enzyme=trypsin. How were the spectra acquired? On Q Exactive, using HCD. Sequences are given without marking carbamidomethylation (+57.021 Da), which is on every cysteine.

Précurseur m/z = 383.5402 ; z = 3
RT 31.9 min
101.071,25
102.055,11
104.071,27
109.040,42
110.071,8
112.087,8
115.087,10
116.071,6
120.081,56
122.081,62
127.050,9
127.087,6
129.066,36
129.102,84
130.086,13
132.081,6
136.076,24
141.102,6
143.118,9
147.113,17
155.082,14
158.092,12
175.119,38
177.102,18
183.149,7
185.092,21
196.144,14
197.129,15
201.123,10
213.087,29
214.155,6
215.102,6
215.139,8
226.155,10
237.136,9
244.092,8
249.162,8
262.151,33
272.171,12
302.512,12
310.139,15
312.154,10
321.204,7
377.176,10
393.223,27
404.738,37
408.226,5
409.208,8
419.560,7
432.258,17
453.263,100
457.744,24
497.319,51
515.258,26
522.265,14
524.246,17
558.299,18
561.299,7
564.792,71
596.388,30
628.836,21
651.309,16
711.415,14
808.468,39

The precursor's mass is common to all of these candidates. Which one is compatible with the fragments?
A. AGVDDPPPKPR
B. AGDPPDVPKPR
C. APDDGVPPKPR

B, which is AGDPPDVPKPR.

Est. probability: 0.99
Fragment matches:
m/z 453.26: y8 2+
m/z 497.32: y4
m/z 808.47: y7
m/z 175.12: y1
m/z 404.74: y7 2+
m/z 129.07: b2
m/z 596.39: y5
m/z 101.07: a2
m/z 310.14: int DPP
m/z 711.42: y6
m/z 158.09: y1-NH3
m/z 272.17: y2
m/z 302.51: y8 3+
m/z 312.15: int PDV
m/z 409.21: int PPDV
m/z 249.16: y4 2+
m/z 112.09: imm. R-NH3
m/z 244.09: b3